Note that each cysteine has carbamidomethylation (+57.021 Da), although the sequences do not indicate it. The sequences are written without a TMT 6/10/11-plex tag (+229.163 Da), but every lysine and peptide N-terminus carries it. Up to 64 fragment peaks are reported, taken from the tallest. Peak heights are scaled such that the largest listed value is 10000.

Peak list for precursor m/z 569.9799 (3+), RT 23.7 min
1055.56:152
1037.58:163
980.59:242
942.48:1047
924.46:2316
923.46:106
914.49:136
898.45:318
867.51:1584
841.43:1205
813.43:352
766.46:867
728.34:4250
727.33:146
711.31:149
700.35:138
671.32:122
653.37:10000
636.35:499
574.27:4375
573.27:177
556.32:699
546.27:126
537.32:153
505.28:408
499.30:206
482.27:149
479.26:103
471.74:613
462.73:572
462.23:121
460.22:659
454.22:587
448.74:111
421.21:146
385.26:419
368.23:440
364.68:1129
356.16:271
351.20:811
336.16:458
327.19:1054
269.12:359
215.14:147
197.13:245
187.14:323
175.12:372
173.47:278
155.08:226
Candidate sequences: {"DDNPGLTLPGNPIR": 0.99}
Calculated mass: 1706.9154 Da | Precursor error: +1.4 ppm | Bonds covered: 11 of 13 | Taxon: Chlamydomonas reinhardtii | Observed mass: 1706.918 Da | Peptide ends: one end was not made by the enzyme
Fragment matches: 175.12 is y1, 385.26 is y3, 499.30 is y4, 556.32 is y5, 653.37 is y6, 327.19 is y6(2+), 766.46 is y7, 867.51 is y8, 980.59 is y9, 460.22 is b2, 574.27 is b3, 671.32 is b4, 728.34 is b5, 841.43 is b6, 942.48 is b7, 1055.56 is b8, 368.23 is y3-NH3, 482.27 is y4-NH3, 636.35 is y6-NH3, 711.31 is b5-NH3, 924.46 is b7-H2O, 546.27 is a3, 700.35 is a5, 813.43 is a6, 155.08 is internal PG, 187.14 is internal LT-CO, 197.13 is internal LT-H2O, 215.14 is internal LT, 269.12 is internal NPG, 479.26 is internal PGNPI

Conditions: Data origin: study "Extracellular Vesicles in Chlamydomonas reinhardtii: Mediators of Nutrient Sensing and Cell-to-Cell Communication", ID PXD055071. Organism(s): Chlamydomonas reinhardtii. Experimental condition: material: extracellular vesicles from culture medium. Proteolysis was carried out with trypsin. Peptides were fragmented with HCD and the spectra were recorded on Orbitrap Fusion.